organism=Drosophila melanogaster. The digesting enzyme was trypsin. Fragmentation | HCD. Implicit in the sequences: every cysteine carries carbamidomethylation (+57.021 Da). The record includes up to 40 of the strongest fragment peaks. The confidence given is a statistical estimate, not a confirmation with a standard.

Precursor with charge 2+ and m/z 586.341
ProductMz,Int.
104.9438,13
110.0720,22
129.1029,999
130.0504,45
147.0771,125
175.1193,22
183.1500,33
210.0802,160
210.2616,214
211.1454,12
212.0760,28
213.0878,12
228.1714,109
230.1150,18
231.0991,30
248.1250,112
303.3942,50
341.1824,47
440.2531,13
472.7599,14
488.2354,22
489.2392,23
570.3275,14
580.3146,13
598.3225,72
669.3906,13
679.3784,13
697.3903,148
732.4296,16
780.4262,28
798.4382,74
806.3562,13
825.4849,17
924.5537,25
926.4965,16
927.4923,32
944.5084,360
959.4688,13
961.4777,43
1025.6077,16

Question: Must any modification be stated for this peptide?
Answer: No modifications to list.

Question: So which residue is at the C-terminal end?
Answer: Glutamine, symbol Q.

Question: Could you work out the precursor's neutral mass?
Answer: Subtract 1.00728 from the m/z and multiply the result by 2: 1170.667 Da.

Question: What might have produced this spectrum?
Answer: VKPDKTGVVTQ - 99%

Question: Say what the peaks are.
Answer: 944.5084 y_9, 147.0771 y_1, 248.1250 y_2, 228.1714 b_2, 598.3225 int(PDKTGV), 341.1824 int(KPD), 130.0504 y_1-NH3, 231.0991 y_2-NH3, 924.5537 b_9, 230.1150 y_2-H2O, 825.4849 b_8, 732.4296 y_7, 1025.6077 b_10, 926.4965 y_9-H2O, 472.7599 y_9++, 440.2531 b_4, 669.3906 b_6, 211.1454 b_2-NH3

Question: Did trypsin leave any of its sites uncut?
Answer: The number of missed sites is 1: after K5.